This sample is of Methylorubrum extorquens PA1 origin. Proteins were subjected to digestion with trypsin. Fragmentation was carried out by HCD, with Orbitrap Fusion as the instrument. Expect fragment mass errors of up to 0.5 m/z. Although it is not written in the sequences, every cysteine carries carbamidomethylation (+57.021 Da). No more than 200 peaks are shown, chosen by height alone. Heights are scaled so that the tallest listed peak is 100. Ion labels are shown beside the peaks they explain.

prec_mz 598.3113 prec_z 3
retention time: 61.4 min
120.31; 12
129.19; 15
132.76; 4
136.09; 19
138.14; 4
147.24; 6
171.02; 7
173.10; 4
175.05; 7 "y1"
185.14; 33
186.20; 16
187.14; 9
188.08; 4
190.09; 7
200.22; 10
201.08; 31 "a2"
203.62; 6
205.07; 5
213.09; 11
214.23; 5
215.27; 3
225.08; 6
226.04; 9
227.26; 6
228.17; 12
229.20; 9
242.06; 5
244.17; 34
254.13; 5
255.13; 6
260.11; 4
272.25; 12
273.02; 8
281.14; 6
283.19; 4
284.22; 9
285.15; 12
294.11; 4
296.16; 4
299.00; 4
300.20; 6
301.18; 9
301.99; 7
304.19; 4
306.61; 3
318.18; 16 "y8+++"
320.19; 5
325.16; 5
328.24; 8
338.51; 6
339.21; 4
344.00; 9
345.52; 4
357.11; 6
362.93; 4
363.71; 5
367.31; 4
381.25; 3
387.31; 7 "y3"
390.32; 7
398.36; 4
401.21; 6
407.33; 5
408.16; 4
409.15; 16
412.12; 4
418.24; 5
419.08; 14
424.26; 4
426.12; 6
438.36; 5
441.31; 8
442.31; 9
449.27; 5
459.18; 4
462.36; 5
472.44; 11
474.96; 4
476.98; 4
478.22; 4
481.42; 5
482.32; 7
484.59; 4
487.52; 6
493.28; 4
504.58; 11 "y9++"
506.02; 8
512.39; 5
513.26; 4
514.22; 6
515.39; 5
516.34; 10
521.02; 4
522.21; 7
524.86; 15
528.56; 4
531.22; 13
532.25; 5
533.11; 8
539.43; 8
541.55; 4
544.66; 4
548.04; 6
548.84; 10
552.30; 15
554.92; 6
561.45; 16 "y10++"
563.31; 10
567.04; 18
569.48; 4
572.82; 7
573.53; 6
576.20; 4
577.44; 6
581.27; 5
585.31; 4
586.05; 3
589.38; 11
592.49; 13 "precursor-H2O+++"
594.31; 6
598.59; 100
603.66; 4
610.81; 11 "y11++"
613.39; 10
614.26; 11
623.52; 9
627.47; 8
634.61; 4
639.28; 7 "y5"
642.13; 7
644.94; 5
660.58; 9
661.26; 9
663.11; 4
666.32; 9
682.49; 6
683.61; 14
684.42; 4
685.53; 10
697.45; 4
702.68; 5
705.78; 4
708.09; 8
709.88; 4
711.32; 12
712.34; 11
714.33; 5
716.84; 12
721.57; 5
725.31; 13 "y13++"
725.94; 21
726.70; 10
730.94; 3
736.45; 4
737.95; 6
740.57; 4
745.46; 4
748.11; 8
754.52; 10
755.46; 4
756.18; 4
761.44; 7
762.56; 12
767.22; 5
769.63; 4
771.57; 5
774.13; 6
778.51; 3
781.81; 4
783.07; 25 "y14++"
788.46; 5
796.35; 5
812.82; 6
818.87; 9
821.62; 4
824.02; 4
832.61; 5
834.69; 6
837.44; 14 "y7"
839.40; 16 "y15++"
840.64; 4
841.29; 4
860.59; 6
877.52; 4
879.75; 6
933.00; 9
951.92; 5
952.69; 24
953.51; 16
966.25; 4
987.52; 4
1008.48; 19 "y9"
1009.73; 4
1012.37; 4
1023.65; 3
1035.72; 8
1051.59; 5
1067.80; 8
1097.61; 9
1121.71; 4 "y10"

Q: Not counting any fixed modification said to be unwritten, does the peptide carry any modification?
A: None.

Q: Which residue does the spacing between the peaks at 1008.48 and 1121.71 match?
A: The observed gap, 113.23, agrees with the residue mass of leucine or isoleucine (L/I), 113.08.

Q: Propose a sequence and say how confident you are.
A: DLDQTVIGNPTHDLVR
Assignment confidence: confident, 99%

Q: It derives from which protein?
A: DUF2252 family protein (KEC54_00100, A0AAX3WH72), residues 84 to 99; the same sequence is also encoded elsewhere (other genes: 1).